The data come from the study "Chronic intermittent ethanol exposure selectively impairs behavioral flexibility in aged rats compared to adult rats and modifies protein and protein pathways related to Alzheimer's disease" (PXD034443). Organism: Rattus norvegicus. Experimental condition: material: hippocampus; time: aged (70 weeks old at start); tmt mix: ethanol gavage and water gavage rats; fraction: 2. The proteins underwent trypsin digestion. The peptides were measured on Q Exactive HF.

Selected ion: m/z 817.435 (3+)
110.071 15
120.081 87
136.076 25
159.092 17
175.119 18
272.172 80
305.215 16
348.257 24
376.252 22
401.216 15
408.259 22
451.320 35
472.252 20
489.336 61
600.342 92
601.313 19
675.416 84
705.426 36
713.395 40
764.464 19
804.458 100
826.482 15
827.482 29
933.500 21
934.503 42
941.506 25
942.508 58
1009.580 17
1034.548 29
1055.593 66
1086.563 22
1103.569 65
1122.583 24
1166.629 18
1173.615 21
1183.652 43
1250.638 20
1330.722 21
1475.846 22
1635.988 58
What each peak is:
  175.119 y1 +R
  272.172 y2 +P
  401.216 y3 +E
  472.252 y4 +A
  713.395 y6 +LQ
  826.482 y7 +L
  941.506 y8 +D
  376.252 b1 +(+304.21)-A
  489.336 b2 +L
  675.416 b3 +W
  804.458 b4 +E
  933.500 b5 +E
  1034.548 b6 +T
  1103.569 b7-H2O
  1250.638 b8-H2O
  348.257 a1
  120.081 imm(F)
  159.092 imm(W)
  305.215 whole tag
Interpretation: (+304.21)-ALWEETSFQLDLLQAEPR
Probability correct: 0.99
Other contenders: nothing close
PTMs: a TMTpro tag on the N-terminus | Cleavages seen: 13 of 17 | Taxon: Rattus norvegicus | Residues whose order the peaks leave open: S7-L10, L13-Q14